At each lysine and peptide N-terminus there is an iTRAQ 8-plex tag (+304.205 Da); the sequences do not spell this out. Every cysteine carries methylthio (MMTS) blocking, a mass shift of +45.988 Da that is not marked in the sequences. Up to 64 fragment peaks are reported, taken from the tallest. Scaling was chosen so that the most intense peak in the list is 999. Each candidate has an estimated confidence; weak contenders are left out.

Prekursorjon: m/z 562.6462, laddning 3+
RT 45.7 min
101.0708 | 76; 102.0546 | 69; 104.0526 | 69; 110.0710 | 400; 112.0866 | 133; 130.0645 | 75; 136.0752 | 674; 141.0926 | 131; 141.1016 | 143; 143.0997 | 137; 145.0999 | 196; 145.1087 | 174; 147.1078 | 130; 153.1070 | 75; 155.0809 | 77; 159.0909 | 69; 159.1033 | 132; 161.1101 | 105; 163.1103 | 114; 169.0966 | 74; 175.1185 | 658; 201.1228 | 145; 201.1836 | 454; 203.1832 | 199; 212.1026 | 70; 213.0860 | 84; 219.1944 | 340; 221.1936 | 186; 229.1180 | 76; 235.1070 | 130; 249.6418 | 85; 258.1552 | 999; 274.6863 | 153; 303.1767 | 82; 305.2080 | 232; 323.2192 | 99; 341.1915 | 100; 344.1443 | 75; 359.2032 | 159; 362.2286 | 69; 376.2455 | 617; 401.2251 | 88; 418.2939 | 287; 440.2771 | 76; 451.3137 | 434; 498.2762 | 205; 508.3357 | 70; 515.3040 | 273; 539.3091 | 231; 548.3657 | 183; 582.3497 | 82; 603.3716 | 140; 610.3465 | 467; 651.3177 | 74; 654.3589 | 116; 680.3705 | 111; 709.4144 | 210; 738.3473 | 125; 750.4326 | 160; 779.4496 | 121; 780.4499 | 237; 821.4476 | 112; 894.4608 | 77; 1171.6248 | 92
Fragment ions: immonium R-NH3 (112.0866); immonium Y (136.0752); y1 (175.1185); internal LD-CO (201.1228); internal DP (213.0860); internal LD (229.1180); internal YA (235.1070); y4-NH3++ (249.6418); y4++ (258.1552); internal PSR (341.1915); b1 (376.2455); y3-NH3 (401.2251); y4-NH3 (498.2762); y4 (515.3040); b2 (539.3091); a3 (582.3497); b3 (610.3465); b4 (709.4144); b5 (780.4499); b8 (1171.6248)
Assignment: AYAVAYLDPSRR
Est. probability: 99%
Lower-ranked matches: none
Intensity explained: 46% | Bond coverage: 7 of 11 | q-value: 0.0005 | Measured neutral mass: 1684.917 Da

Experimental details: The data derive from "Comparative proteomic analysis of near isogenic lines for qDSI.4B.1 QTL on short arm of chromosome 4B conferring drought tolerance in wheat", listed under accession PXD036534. Sample from Triticum aestivum. Near-isogenic wheat lines differing at the drought tolerance QTL qDSI.4B.1 on chromosome 4BS (tolerant versus susceptible isolines) were grown under well-watered or drought stress conditions, and flag leaves were sampled 7 days after anthesis. Leaf proteomes were compared by iTRAQ 8-plex labelling to find proteins behind the tolerance, with three biological replicates. Sample conditions: strain: near-isogenic line pair qDSI.4B.1-8; material: flag leaf; time: 7 days after anthesis; fraction: 8. The protease used was trypsin. Spectra were acquired on Q Exactive HF.